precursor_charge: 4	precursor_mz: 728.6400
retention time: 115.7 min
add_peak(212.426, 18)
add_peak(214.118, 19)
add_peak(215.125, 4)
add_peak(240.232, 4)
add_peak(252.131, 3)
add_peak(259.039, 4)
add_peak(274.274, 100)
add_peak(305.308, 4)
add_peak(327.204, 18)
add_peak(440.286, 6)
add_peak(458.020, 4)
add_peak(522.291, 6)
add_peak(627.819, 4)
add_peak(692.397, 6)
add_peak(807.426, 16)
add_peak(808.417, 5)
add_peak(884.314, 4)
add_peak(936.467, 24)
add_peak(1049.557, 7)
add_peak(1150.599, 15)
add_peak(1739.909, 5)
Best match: NVLIFDLGGGTFDVSILTIEDGIFEVK
Conf.: 90%
Mods: none; Mass error: +1.5 ppm; Backbone bonds with an ion: 9 of 26; Precursor neutral mass: 2910.531 Da
Ions assigned: 214.118: b2+, 327.204: b3+, 440.286: b4+, 522.291: y4+, 692.397: y6+, 807.426: y7+, 936.467: y8+, 1049.557: y9+, 1150.599: y10+

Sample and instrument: Organism: Homo sapiens. The sample: material: lung tissue; clinical group: adjacent non-malignant lung tissue; method: nanoLC-MS/MS, Q Exactive Plus, data-dependent, label-free. The peptides come from proteins digested with trypsin. Fragmentation mode: HCD.